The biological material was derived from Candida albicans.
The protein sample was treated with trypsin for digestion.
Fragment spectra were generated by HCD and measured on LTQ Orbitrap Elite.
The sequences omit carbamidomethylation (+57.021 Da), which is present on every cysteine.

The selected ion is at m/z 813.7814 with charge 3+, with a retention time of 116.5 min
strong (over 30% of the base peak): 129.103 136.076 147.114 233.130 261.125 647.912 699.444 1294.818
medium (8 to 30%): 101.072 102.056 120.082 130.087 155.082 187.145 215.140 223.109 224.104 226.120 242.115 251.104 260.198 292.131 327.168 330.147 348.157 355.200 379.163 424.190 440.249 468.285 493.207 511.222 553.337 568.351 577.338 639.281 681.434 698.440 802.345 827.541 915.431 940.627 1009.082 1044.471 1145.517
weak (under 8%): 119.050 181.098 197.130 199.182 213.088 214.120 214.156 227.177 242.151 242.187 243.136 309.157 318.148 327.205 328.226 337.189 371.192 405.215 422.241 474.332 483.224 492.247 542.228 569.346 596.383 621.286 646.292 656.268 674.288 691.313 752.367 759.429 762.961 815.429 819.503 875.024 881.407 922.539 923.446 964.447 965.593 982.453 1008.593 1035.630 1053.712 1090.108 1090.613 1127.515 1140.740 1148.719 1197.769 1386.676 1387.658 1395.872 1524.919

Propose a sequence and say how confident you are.
YPYSYQLETPGSLIKPQTLIK
Chance of being right: 0.98
Competing matches: none

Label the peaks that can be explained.
147.114 is y1, 260.198 is y2, 187.145 is y3++, 474.332 is y4, 699.444 is y6, 827.541 is y7, 940.627 is y8, 1053.712 is y9, 1140.740 is y10, 1197.769 is y11, 1294.818 is y12, 647.912 is y12++, 1395.872 is y13, 698.440 is y13++, 1524.919 is y14, 762.961 is y14++, 819.503 is y15++, 1008.593 is y18++, 1090.108 is y19++, 759.429 is y20+++, 261.125 is b2, 424.190 is b3, 511.222 is b4, 674.288 is b5, 802.345 is b6, 915.431 is b7, 1044.471 is b8, 1145.517 is b9, 129.103 is y1-H2O, 130.087 is y1-NH3, 242.187 is y2-H2O, 681.434 is y6-H2O, 875.024 is y16-NH3++, 493.207 is b4-H2O, 656.268 is b5-H2O, 1127.515 is b9-H2O, 233.130 is a2, 483.224 is a4, 646.292 is a5, 155.082 is int PG, 197.130 is int TL-H2O, 199.182 is int LI-CO, 214.156 is int QL-CO, 215.140 is int TL, 223.109 is int YS-CO, 224.104 is int PGS-H2O, 226.120 is int PQ, 227.177 is int LI, 242.115 is int PGS, 242.151 is int QL, 243.136 is int LE, 251.104 is int YS, 292.131 is int YQ, 309.157 is int PQT-H2O, 327.168 is int PQT, 328.226 is int TLI, 330.147 is int PYS-H2O, 348.157 is int PYS, 355.200 is int PGSL, 371.192 is int QLE, 379.163 is int SYQ, 405.215 is int YQL, 468.285 is int PGSLI, 492.247 is int SYQL, 542.228 is int YSYQ, 553.337 is int PQTLI, 596.383 is int PGSLIK, 639.281 is int PYSYQ, 752.367 is int PYSYQL, 101.072 is immonium Q, 102.056 is immonium E, 136.076 is immonium Y, 1090.613 is y19++ isotope